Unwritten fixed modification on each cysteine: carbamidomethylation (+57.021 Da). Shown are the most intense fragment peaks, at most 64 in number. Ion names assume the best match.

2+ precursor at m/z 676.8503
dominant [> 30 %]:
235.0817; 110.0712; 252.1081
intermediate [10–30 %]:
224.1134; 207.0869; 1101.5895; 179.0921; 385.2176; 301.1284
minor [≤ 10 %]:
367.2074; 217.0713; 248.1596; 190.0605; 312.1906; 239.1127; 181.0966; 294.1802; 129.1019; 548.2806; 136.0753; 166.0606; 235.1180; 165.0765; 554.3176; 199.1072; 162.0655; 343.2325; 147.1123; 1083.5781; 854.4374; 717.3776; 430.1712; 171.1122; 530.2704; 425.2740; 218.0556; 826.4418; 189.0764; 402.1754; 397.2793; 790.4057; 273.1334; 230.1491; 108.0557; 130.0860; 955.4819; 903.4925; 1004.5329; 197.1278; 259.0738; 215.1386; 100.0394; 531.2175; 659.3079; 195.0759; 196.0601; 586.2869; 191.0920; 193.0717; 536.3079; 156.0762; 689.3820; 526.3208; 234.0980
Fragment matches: 147.1123 y1 +K; 248.1596 y2 +T; 385.2176 y3 +H; 548.2806 y4 +Y; 790.4057 y6 +IE; 903.4925 y7 +L; 1004.5329 y8 +T; 1101.5895 y9 +P; 252.1081 b2 +NH; 129.1019 y1-H2O; 130.0860 y1-NH3; 230.1491 y2-H2O; 367.2074 y3-H2O; 530.2704 y4-H2O; 659.3079 y5-H2O; 1083.5781 y9-H2O; 234.0980 b2-H2O; 235.0817 b2-NH3; 224.1134 a2; 171.1122 PT-CO internal; 181.0966 PT-H2O internal; 197.1278 TL-H2O internal; 199.1072 PT internal; 215.1386 TL internal; 235.1180 HP internal; 239.1127 HT internal; 273.1334 YH-CO internal; 294.1802 PTL-H2O internal; 301.1284 YH internal; 312.1906 PTL internal; 402.1754 YHT internal; 425.2740 PTLI internal; 430.1712 EYH internal; 531.2175 EYHT internal; 554.3176 PTLIE internal; 717.3776 PTLIEY internal; 110.0712 H immonium; 136.0753 Y immonium
Assignment: NHPTLIEYHTK
Assignment confidence: 99%
Could also be: -
Mods: none
Error: -1.8 ppm
Bonds covered: 8 of 10
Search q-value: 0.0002
Neutral mass: 1351.686 Da

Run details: Sample origin: Rattus norvegicus. Conditions of this sample: method: nanoLC-MS/MS, data-dependent acquisition, label-free. Cleavage enzyme: trypsin.